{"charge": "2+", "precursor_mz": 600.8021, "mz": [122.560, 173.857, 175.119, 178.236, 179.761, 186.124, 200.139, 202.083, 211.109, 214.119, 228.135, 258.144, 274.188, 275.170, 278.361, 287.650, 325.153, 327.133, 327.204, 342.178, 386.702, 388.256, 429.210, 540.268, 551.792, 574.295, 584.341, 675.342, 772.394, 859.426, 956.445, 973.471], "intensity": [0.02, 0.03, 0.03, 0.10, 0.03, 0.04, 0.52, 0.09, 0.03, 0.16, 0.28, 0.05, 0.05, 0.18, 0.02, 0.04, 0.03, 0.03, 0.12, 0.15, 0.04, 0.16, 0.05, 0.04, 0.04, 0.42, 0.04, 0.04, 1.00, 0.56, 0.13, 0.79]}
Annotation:
mz,ion
175.119,y(1) +R
574.295,y(6)
287.650,y(6)++
675.342,y(7) +T
772.394,y(8) +P
386.702,y(8)++
859.426,y(9) +S
973.471,y(10) +N
228.135,b(2) +NL
342.178,b(3) +N
429.210,b(4) +S
956.445,y(10)-NH3
211.109,b(2)-NH3
325.153,b(3)-NH3
200.139,a(2)
202.083,int(NS)
Ranked matches: {"NLNSPTPSASGR": "99%"}
Mods: none
Formula: C48H81N17O19
Calculated mass: 1199.5895 Da
Precursor mass error: +0.2 ppm
Explained intensity: 79%
Cleavages seen: 6 of 11
From protein: Cerebellar degeneration-related protein 2-like isoform X1 (LOC113504502, A0A7E5WPI9)
Taxon: Trichoplusia ni
Observed mass: 1199.590 Da
Stretches of unproven order: N1-L2, P7-G11

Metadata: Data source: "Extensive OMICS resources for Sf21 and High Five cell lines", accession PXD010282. The study covers Spodoptera frugiperda and Trichoplusia ni. The digest was prepared with trypsin. Peaks come from MaxQuant's processed lists, in which most multiply charged fragments are given as 1+.